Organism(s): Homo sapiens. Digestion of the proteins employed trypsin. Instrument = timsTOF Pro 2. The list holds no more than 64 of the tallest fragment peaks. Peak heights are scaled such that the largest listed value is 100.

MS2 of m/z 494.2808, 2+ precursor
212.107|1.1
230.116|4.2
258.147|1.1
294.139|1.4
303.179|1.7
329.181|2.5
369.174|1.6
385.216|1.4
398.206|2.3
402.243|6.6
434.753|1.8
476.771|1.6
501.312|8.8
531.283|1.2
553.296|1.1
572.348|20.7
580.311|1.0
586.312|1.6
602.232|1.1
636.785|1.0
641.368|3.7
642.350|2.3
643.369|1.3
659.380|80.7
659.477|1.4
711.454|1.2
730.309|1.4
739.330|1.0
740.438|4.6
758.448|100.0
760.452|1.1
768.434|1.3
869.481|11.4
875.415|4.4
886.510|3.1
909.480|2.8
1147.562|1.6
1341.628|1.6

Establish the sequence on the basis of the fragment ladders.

The precursor appears at m/z 494.2808 with charge 2+; its neutral mass is 986.547 Da.

y series, reading in from the C-terminus, initial value water plus a proton (19.018):
y2 303.179: +284.161 = a gap, perhaps Q + R
y3 402.243: +99.064 = V
y4 501.312: +99.069 = V
y5 572.348: +71.036 = A
y6 659.380: +87.032 = S
y7 758.448: +99.068 = V
y8 886.510: +128.062 = Q
Subtract the last y ion from the whole peptide (MH+): 101.04 = T

From a start of one proton (1.007), the b ions read from the N-terminal end:
b2 230.116: +229.109 = a gap, perhaps Q + T
b3 329.181: +99.065 = V
b ion 586.312: +257.131 = a gap, perhaps A + W, or E + K, or R + T
Taking water and the last b ion from MH+ leaves 383.23 = an unread stretch

Result: TQVSAVV<gap 284.161>, incomplete where a mass is shown.

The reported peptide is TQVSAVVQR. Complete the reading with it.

284.161 = QR (calculated 284.160)
Whole peptide: calculated 986.551 Da, measured 986.547.

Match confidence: 99%
Annotation: 758.448 [y7], 659.380 [y6], 572.348 [y5], 869.481 [y8-NH3], 501.312 [y4], 402.243 [y3], 740.438 [y7-H2O], 230.116 [b2], 641.368 [y6-H2O], 886.510 [y8], 329.181 [b3], 398.206 [b4-H2O], 642.350 [y6-NH3], 434.753 [y8-H2O++], 303.179 [y2], 586.312 [b6], 385.216 [y3-NH3]